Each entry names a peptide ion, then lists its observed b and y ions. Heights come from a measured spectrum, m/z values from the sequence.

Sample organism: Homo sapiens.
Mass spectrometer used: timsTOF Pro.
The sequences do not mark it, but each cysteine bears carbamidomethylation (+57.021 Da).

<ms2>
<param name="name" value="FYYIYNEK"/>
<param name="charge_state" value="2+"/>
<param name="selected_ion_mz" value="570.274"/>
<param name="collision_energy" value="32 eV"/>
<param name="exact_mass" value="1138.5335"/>
<mz>276.155 311.139 390.198 474.202 553.262 666.346 829.409 992.472</mz>
<intensity>1119 3076 1655 2214 10000 6899 9067 1584</intensity>
<annotation>"y2" "b2" "y3" "b3" "y4" "y5" "y6" "y7"</annotation>
</ms2>

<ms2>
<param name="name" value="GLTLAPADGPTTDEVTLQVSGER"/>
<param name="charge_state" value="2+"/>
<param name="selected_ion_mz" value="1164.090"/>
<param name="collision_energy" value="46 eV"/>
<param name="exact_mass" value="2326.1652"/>
<mz>272.160 385.245 448.215 456.282 547.283 624.372 675.342 739.398 788.426 796.420 889.474 988.542</mz>
<intensity>3713 6060 10000 4399 6001 8115 5200 4685 3887 3601 4114 6060</intensity>
<annotation>"b3" "b4" "y4" "b5" "y5" "b7" "y6" "b8" "y7" "b9" "y8" "y9"</annotation>
</ms2>

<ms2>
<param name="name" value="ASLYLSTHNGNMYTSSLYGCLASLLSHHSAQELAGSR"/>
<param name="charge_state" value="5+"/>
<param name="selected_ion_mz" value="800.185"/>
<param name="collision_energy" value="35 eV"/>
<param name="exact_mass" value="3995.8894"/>
<mz>435.224 548.308 632.336 640.311 760.395 796.911 832.429 888.971 918.464 968.987 997.497 1002.462 1079.029 1135.571 1222.603</mz>
<intensity>4971 3728 4260 7280 3608 6211 10000 6392 2603 4023 5859 3313 4438 5562 5444</intensity>
<annotation>"b4" "b5" "y6" "y12++" "y7" "y15++" "y16++" "y17++" "y9" "y18++" "y19++" "b18++" "y20++" "y21++" "y23++"</annotation>
</ms2>

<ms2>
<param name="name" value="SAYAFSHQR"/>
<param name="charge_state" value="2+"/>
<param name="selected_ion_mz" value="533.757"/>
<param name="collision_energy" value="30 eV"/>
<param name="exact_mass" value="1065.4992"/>
<mz>303.178 322.140 527.268 674.337 745.374 908.437</mz>
<intensity>7646 10000 6929 3987 4182 5557</intensity>
<annotation>"y2" "b3" "y4" "y5" "y6" "y7"</annotation>
</ms2>